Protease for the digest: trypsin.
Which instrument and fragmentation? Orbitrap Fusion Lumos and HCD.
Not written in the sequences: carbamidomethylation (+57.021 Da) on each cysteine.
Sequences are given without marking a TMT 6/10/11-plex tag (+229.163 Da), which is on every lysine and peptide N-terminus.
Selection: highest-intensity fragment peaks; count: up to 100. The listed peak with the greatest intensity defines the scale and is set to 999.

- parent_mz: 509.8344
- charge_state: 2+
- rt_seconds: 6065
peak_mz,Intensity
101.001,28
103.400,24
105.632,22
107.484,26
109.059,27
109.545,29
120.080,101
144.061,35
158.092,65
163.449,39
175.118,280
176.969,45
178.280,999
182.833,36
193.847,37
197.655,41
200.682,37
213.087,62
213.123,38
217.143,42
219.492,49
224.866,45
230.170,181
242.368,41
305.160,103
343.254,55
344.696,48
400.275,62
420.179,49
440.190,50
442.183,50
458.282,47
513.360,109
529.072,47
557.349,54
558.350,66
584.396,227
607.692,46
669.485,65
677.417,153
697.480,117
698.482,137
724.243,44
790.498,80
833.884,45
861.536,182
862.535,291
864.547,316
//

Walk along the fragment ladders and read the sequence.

The precursor at m/z 509.8344 with charge 2+ has a neutral mass of 1017.654 Da.

From a start of one proton (1.007), the b ions read from the N-terminal end:
b1 343.254: +342.247 = L/I with the terminal +229.16
b2 400.275: +57.021 = G
b3 513.360: +113.085 = L/I
b4 584.396: +71.036 = A
b5 697.480: +113.084 = L/I
Final b -> MH+ less water: 303.17 = a mass that would fit F + R

That gives LGLAL[gap 303.17]; these steps do not settle the rest. L = Leu or Ile.

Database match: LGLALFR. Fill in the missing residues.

- FR: calculated 303.170, observed 303.17
Peptide mass: 1017.654 Da (calculated).

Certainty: secure
Annotation: 120.080 immonium F | 158.092 y1-NH3 | 175.118 y1 | 230.170 tag ion | 305.160 y2-NH3 | 343.254 b1 | 400.275 b2 | 513.360 b3 | 584.396 b4 | 669.485 a5 | 697.480 b5